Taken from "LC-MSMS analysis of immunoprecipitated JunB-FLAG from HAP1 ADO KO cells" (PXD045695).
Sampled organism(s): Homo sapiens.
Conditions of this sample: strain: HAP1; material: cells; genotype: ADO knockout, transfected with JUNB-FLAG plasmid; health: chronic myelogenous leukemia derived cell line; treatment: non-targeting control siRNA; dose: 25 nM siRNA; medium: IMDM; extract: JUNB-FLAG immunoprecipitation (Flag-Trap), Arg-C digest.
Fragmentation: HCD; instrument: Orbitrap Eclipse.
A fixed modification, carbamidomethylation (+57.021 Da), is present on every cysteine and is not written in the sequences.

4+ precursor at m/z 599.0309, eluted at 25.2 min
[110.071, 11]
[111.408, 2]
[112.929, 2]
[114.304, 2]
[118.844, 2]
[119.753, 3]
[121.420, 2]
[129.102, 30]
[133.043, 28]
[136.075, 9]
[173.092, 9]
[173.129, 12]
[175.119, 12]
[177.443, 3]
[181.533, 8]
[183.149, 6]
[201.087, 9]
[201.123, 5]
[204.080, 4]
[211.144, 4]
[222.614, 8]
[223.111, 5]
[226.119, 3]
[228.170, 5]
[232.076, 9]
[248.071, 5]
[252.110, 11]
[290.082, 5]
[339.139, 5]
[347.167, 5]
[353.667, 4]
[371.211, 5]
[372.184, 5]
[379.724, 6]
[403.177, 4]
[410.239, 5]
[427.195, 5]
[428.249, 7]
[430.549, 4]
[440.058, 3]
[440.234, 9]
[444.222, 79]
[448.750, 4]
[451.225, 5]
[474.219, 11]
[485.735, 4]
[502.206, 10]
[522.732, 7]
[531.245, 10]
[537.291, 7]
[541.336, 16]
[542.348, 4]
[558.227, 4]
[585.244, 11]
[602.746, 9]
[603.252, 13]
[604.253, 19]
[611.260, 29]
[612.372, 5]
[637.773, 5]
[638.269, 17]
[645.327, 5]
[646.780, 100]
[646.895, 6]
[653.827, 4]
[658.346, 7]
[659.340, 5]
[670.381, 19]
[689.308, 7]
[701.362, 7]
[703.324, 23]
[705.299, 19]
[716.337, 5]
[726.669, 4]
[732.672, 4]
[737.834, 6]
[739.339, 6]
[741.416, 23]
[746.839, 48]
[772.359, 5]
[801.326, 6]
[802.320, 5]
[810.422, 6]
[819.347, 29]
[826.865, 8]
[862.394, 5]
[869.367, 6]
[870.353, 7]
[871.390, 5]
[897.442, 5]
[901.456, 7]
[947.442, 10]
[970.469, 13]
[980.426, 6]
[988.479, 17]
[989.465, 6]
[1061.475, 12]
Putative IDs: {"AEKVLEACSIACNKNTCPGDR": "99%"}
Modified residues: only the fixed ones
Mass error: +0.5 ppm
Bonds covered: 17 of 20
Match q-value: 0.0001
Protein match: Serine hydroxymethyltransferase, cytosolic (SHMT1, P34896)
Residues: 373-393
Protein's organism: Homo sapiens
Residues whose order the peaks leave open: A1-E2, K3-V4, G19-D20
Labelled peaks:
- 133.043: imm C(cam)
- 173.092: a2
- 173.129: internal-SI-CO
- 175.119: y1
- 201.087: b2
- 201.123: internal-SI
- 204.080: internal-AC-CO
- 222.614: y4(2+)
- 228.170: internal-KV
- 232.076: internal-AC
- 248.071: internal-CS
- 347.167: y3
- 371.211: b7(2+)
- 403.177: internal-CNK
- 410.239: b4-H2O
- 427.195: y4-NH3
- 428.249: b4
- 444.222: y4
- 451.225: b8(2+)
- 474.219: y8(2+)
- 485.735: b9-H2O(2+)
- 522.732: y9-NH3(2+)
- 531.245: y9(2+)
- 541.336: b5
- 602.746: y10-NH3(2+)
- 603.252: y10-NH3(2+)+i
- 604.253: y5
- 611.260: y10(2+)
- 637.773: y11-H2O(2+)
- 638.269: y11-NH3(2+)
- 646.780: y11(2+)
- 670.381: b6
- 703.324: y12(2+)
- 705.299: y6
- 737.834: y13-H2O(2+)
- 741.416: b7
- 746.839: y13(2+)
- 801.326: y7-H2O
- 802.320: y7-NH3
- 819.347: y7
- 901.456: b8
- 947.442: y8
- 970.469: b9-H2O
- 988.479: b9
- 1061.475: y9